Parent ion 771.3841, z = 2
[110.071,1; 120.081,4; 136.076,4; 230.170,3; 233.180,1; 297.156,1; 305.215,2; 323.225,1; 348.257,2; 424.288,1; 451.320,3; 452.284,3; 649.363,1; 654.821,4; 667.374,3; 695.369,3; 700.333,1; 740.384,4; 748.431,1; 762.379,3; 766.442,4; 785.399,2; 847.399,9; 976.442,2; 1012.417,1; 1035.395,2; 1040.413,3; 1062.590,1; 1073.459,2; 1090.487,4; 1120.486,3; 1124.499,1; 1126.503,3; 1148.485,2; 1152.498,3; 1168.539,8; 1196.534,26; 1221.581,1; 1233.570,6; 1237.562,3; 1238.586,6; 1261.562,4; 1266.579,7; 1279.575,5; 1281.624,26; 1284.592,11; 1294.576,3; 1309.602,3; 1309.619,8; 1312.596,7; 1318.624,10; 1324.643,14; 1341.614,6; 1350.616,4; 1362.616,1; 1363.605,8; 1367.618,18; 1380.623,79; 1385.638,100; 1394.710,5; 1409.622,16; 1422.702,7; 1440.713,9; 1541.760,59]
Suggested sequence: no confident match

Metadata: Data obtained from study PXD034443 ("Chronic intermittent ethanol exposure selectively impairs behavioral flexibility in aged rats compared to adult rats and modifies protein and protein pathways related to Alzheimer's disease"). The sample is from Rattus norvegicus. Recorded for this sample: material: hippocampus; time: young adult (8 weeks old at start); tmt mix: ethanol gavage and water gavage rats; fraction: 13. Digested with trypsin. Measurements were performed with Q Exactive HF as the instrument.